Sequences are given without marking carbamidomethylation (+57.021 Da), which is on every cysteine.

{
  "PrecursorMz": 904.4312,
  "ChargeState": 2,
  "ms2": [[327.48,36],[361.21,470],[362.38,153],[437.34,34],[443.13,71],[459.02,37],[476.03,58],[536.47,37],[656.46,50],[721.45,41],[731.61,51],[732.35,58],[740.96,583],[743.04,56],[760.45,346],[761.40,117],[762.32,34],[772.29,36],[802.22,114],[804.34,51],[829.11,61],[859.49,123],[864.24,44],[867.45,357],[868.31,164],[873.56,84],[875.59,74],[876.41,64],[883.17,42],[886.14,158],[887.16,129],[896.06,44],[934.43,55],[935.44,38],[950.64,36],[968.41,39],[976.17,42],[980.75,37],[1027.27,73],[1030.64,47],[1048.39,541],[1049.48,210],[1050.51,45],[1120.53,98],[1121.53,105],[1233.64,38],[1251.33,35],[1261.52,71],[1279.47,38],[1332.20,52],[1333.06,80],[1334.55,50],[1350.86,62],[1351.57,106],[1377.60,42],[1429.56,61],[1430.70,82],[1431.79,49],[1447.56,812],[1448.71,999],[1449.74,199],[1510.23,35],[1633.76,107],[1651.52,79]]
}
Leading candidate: unassigned
Observed mass: 1806.848 Da

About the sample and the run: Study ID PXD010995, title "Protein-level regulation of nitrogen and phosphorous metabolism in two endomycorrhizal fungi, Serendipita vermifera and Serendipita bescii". Sample from Serendipita vermifera MAFF 305830. Conditions of this sample: method: 2D LC-MS/MS, LTQ Orbitrap. Proteins were proteolysed with trypsin. The fragment scans are low resolution (about ±0.5 m/z).